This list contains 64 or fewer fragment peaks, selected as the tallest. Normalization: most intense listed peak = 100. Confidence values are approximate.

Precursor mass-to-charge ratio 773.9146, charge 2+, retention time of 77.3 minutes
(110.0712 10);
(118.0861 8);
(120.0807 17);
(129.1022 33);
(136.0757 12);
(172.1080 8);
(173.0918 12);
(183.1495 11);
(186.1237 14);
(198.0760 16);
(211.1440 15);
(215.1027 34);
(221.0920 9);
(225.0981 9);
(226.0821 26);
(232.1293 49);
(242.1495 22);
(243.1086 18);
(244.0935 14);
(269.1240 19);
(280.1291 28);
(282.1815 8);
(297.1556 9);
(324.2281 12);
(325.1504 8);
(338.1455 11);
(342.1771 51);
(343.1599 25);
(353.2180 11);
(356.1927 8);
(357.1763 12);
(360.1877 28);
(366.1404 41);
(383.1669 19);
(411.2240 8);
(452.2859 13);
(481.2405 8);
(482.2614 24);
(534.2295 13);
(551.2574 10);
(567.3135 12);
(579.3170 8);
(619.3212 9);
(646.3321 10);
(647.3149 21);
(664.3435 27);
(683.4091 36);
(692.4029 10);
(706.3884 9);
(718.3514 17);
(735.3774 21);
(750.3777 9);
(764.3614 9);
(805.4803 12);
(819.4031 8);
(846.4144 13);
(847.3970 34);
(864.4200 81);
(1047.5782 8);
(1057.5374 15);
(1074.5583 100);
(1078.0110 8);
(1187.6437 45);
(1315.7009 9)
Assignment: GGPGNPALAEPLIQNV
Match confidence: 99%
Mods: none
Elemental formula: C68H111N19O22
Calculated mass: 1545.8151 Da
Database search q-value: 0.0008
Taxon: Homo sapiens
Measured neutral mass: 1545.815 Da
Residues the ladder does not order: G1-G4, P6-A7, P11-L12
Interpreted peaks:
(110.0712 10) "unknown";
(118.0861 8) "y1";
(120.0807 17) "unknown";
(129.1022 33) "unknown";
(136.0757 12) "unknown";
(172.1080 8) "unknown";
(173.0918 12) "unknown";
(183.1495 11) "int PL-CO";
(186.1237 14) "unknown";
(198.0760 16) "unknown";
(211.1440 15) "int PL";
(215.1027 34) "y2-NH3";
(221.0920 9) "unknown";
(225.0981 9) "unknown";
(226.0821 26) "unknown";
(232.1293 49) "y2";
(242.1495 22) "int IQ";
(243.1086 18) "int QN";
(244.0935 14) "unknown";
(269.1240 19) "b4";
(280.1291 28) "unknown";
(282.1815 8) "int PAL";
(297.1556 9) "unknown";
(324.2281 12) "int PLI";
(325.1504 8) "unknown";
(338.1455 11) "unknown";
(342.1771 51) "y3-H2O";
(343.1599 25) "y3-NH3";
(353.2180 11) "int PALA";
(356.1927 8) "int IQN";
(357.1763 12) "unknown";
(360.1877 28) "y3";
(366.1404 41) "b5-NH3";
(383.1669 19) "b5";
(411.2240 8) "int LAEP";
(452.2859 13) "int PLIQ";
(481.2405 8) "unknown";
(482.2614 24) "int PALAE";
(534.2295 13) "b7-NH3";
(551.2574 10) "b7";
(567.3135 12) "unknown";
(579.3170 8) "int PALAEP";
(619.3212 9) "unknown";
(646.3321 10) "b8-H2O";
(647.3149 21) "b8-NH3";
(664.3435 27) "b8";
(683.4091 36) "y6";
(692.4029 10) "unknown";
(706.3884 9) "unknown";
(718.3514 17) "b9-NH3";
(735.3774 21) "b9";
(750.3777 9) "unknown";
(764.3614 9) "unknown";
(805.4803 12) "unknown";
(819.4031 8) "unknown";
(846.4144 13) "b10-H2O";
(847.3970 34) "b10-NH3";
(864.4200 81) "b10";
(1047.5782 8) "unknown";
(1057.5374 15) "b12-NH3";
(1074.5583 100) "b12";
(1078.0110 8) "unknown";
(1187.6437 45) "b13";
(1315.7009 9) "b14"

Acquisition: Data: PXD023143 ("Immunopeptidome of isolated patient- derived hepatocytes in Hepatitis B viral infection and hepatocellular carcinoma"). Derived from Homo sapiens. Conditions of this sample: extract: HLA-I bound peptides (immunoprecipitation). Note that the peptides were measured with no protease digestion. Spectra were recorded on Orbitrap Fusion Lumos using HCD fragmentation.